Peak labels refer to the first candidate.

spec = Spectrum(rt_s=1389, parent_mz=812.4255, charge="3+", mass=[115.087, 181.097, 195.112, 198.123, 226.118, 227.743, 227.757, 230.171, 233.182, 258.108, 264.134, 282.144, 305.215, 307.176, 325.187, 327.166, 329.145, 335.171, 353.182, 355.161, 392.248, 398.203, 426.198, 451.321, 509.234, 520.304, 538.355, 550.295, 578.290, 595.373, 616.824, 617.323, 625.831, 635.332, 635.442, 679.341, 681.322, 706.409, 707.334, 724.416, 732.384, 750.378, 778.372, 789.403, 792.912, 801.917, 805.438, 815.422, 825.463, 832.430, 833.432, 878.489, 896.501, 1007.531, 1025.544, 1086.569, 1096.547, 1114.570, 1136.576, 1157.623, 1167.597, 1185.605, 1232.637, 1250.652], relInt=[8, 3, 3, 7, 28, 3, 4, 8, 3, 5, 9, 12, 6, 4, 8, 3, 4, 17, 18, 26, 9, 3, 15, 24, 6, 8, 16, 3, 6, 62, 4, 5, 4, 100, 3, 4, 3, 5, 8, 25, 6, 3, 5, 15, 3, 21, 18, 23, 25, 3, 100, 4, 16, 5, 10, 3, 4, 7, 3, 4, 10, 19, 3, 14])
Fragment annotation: 451.321 y1 | 538.355 y2 | 595.373 y3 | 724.416 y4 | 825.463 y5 | 896.501 y6 | 1025.544 y7 | 1250.652 y9 | 625.831 y9^2 | 801.917 y13^2 | 392.248 b1 | 520.304 b2 | 635.332 b3 | 732.384 b4 | 833.432 b5 | 1114.570 b8 | 1185.605 b9 | 706.409 y4-18 | 878.489 y6-18 | 1007.531 y7-18 | 1136.576 y8-17 | 1232.637 y9-18 | 616.824 y9-18^2 | 792.912 y13-18^2 | 617.323 b3-18 | 815.422 b5-18 | 1167.597 b9-18 | 805.438 a5 | 1086.569 a8 | 195.112 int(PP) | 198.123 int(PQ-28) | 226.118 int(PQ) | 258.108 int(QE) | 264.134 int(PPS-18) | 282.144 int(PPS) | 329.145 int(QEA) | 353.182 int(PPSA) | 355.161 int(PQE) | 426.198 int(APQE) | 578.290 int(PPSAPQ) | 305.215 intact tag
Rank 1: (tmtpro)-SQDPTPPSAPQEATEGSK(tmtpro) [99%]
PTMs: a TMTpro tag on the N-terminus and a TMTpro tag on K18
Mass error: +3.0 ppm
Intensity explained: 85%
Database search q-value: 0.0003
Species: Homo sapiens
Order taken from the database: P6-S8, P10-Q11

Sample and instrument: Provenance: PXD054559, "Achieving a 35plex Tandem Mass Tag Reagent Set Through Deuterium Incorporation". Sampled organism(s): Homo sapiens. The sample: material: cells. Proteolytic enzyme: trypsin. The method of fragmentation was HCD.